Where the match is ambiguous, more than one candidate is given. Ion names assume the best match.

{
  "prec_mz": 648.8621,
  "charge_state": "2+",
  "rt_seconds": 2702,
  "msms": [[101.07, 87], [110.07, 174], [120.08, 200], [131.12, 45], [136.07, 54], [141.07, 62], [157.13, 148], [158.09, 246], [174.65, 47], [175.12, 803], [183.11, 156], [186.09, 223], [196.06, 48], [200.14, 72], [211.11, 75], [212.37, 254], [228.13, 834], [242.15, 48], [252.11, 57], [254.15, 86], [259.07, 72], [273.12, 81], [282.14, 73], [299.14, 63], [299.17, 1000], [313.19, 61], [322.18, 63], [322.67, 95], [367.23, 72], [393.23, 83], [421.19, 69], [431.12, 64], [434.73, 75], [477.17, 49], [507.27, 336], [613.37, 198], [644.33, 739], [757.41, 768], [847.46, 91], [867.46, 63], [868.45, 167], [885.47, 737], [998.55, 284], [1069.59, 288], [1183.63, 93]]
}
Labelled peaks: y1 (175.12); y2 (322.18); y3 (393.23); y4 (507.27); y5 (644.33); y5(2+) (322.67); y6 (757.41); y7 (885.47); y8 (998.55); y9 (1069.59); y10 (1183.63); b2 (228.13); b3 (299.17); y1-NH3 (158.09); y7-NH3 (868.45); y7-NH3(2+) (434.73); b2-NH3 (211.11); b3-NH3 (282.14); a2 (200.14); int NA (186.09); int LQ (242.15); int HN (252.11); int ALQ (313.19); imm. Q (101.07); imm. H (110.07); imm. F (120.08)
Candidate: INALQLHNAFR (prob. 0.99)
Theoretical neutral mass: 1295.7099 Da | Explained intensity: 82% | Bonds covered: 10 of 10 | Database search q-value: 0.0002 | Protein match: Phosphoenolpyruvate carboxylase (SAMN04488557_3110, A0A1I7NRU6) | Location: 362-372 | Precursor neutral mass: 1295.710 Da | Residues whose order the peaks leave open: none

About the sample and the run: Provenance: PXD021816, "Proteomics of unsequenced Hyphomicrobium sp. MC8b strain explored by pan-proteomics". Organism: Hyphomicrobium sp. MC8b. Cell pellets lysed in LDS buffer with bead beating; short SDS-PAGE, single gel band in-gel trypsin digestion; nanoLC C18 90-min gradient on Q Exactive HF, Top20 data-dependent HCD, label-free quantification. The sample: strain: MC8b; material: cells; medium: mineral minimal medium; time: exponential phase; genome: PRJEB40967. Protease used: trypsin. MS instrument: Q Exactive HF.